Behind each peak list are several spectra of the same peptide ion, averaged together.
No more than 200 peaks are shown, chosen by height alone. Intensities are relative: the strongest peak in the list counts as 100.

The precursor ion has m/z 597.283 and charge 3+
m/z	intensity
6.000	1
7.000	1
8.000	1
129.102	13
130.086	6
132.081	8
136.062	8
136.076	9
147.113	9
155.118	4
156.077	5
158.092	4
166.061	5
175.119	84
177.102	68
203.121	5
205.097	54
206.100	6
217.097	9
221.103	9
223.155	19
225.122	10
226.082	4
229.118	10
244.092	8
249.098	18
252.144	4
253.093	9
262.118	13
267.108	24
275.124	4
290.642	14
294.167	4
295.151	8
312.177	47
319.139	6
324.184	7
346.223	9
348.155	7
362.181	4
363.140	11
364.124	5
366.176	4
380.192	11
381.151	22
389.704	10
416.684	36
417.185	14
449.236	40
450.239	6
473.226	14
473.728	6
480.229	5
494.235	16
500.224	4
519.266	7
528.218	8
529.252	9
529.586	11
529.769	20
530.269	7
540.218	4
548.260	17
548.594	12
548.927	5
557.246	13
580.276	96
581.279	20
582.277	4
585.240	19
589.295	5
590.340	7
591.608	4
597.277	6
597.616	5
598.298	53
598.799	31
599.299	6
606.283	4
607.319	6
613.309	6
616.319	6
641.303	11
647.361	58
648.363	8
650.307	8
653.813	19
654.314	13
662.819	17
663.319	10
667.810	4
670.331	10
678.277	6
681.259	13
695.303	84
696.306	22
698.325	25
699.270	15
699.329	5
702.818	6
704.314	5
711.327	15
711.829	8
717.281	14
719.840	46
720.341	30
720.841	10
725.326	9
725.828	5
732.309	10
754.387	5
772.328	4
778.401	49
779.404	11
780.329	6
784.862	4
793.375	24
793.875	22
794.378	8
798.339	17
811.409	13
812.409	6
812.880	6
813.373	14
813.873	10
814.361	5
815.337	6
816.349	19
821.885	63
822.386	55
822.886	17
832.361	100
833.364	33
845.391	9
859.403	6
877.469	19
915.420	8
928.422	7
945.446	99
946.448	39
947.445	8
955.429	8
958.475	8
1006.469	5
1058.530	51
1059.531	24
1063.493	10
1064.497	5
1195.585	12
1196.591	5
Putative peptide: FGFNEHLLHDMHHR
Certainty: 99%
Calculated mass: 1788.8267 Da
Explained intensity: 71%
Species: Escherichia coli
Residues whose order the peaks leave open: none
Peaks accounted for: y1-NH3 (158.092) | y1 (175.119) | a2 (177.102) | b2 (205.097) | b2 isotope (206.100) | y3++ (225.122) | internal NE-H2O (226.082) | internal NE (244.092) | internal EH-H2O (249.098) | internal HD (253.093) | internal FN (262.118) | internal EH (267.108) | internal HH (275.124) | y4++ (290.642) | y2-H2O (294.167) | y2-NH3 (295.151) | y2 (312.177) | internal GFN (319.139) | y5++ (348.155) | internal EHL-H2O (362.181) | internal NEH-H2O (363.140) | internal LHD (366.176) | internal EHL (380.192) | internal NEH (381.151) | y6++ (416.684) | y6++ isotope (417.185) | y3 (449.236) | y3 isotope (450.239) | y7++ (473.226) | y7++ isotope (473.728) | y11+++ (480.229) | internal NEHL (494.235) | internal FNEH (528.218) | y12+++ (529.252) | y12+++ isotope (529.586) | y8++ (529.769) | y8++ isotope (530.269) | y13+++ (548.260) | y13+++ isotope (548.594) | y13+++ 2nd isotope (548.927) | y4 (580.276) | y4 isotope (581.279) | y4 2nd isotope (582.277) | y9-H2O++ (589.295) | precursor-NH3+++ (591.608) | precursor+++ (597.277) | precursor+++ isotope (597.616) | y10-H2O++ (653.813) | y10-H2O++ isotope (654.314) | y10++ (662.819) | y10++ isotope (663.319) | y5-NH3 (678.277) | y5 (695.303) | y5 isotope (696.306) | a6 (704.314) | y11-NH3++ (711.327) | y11-NH3++ isotope (711.829) | y11++ (719.840) | y11++ isotope (720.341) | y11++ 2nd isotope (720.841) | b6 (732.309) | y12-NH3++ (784.862) | y12++ (793.375) | y12++ isotope (793.875) | y12++ 2nd isotope (794.378) | y13-H2O++ (812.880) | y13-NH3++ (813.373) | y13-NH3++ isotope (813.873) | y13-NH3++ 2nd isotope (814.361) | y6-NH3 (815.337) | y13++ (821.885) | y13++ isotope (822.386) | y13++ 2nd isotope (822.886) | y6 (832.361) | y6 isotope (833.364) | b7 (845.391) | y7-NH3 (928.422) | y7 (945.446) | y7 isotope (946.448) | y7 2nd isotope (947.445) | b8 (958.475) | y8 (1058.530) | y8 isotope (1059.531) | y9 (1195.585) | y9 isotope (1196.591)

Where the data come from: Organism(s): Escherichia coli. Acquired with HCD fragmentation.